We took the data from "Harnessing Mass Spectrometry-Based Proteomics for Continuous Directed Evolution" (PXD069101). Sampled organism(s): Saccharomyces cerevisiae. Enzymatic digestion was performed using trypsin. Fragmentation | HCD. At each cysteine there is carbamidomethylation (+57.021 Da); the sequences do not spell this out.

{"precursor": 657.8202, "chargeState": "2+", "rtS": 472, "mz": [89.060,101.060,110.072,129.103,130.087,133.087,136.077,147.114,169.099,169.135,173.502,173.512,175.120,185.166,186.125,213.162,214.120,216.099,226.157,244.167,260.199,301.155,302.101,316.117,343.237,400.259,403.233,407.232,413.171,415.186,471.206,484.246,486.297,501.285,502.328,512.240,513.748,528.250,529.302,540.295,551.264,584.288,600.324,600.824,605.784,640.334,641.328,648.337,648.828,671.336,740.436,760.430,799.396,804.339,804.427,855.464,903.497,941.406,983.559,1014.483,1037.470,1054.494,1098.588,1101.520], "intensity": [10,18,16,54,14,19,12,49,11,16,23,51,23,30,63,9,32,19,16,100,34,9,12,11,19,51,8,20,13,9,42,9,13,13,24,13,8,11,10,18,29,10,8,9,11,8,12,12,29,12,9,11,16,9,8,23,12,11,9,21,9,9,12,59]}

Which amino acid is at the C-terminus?
Arginine (R).

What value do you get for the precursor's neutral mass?
Evaluating 2 × (m/z − 1.00728) gives 1313.626 Da.

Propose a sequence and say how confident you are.
NVSSQQMHEVR
Match probability: 0.99

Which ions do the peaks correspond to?
* 110.072 = imm(H)
* 175.120 = y1
* 186.125 = a2
* 214.120 = b2
* 301.155 = b3
* 403.233 = y3
* 540.295 = y4
* 551.264 = y9^2+
* 671.336 = y5
* 799.396 = y6
* 1014.483 = y8
* 1101.520 = y9

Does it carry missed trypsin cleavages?
Missed cleavages: none.